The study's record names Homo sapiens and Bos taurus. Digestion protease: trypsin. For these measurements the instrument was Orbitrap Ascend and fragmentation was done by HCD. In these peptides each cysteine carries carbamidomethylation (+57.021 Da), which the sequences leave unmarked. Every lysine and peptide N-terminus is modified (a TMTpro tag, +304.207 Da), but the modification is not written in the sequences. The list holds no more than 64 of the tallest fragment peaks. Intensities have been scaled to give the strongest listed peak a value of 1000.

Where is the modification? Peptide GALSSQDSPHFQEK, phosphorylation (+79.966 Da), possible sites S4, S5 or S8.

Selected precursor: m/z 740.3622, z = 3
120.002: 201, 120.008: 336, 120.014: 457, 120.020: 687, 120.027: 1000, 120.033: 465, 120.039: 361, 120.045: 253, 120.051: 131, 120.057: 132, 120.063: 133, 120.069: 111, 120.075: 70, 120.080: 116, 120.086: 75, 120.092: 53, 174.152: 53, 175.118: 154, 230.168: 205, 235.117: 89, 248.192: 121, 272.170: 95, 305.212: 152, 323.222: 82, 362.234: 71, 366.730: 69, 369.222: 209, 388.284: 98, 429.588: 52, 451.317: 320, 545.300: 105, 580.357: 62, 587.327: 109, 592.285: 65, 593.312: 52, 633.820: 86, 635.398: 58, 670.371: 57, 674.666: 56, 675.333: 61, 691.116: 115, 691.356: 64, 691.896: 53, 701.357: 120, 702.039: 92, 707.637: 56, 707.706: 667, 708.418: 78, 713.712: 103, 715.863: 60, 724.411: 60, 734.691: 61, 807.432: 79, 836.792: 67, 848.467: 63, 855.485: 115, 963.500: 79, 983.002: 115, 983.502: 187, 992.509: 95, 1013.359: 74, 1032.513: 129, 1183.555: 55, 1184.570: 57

The residue carrying it is S8: GALSSQDS(ph)PHFQEK. A modification at S8 accounts for b(6) at 848.467 and b(7) at 963.500, whereas one at S5 does not. b(6) at 848.467 and b(7) at 963.500 will fit S8 but will not fit S4.

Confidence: almost certain, 98%
Peaks accounted for:
imm. F: 120.080
whole tag: 305.212
b(1): 362.234
y(1): 451.317
y(6)^2: 545.300
y(2): 580.357
b(10)-98^2: 633.820
y(9)-98^2: 701.357
precursor-98^3: 707.706
y(3): 708.418
precursor-17^3: 734.691
b(6): 848.467
y(4): 855.485
b(7): 963.500
b(8)-98: 1032.513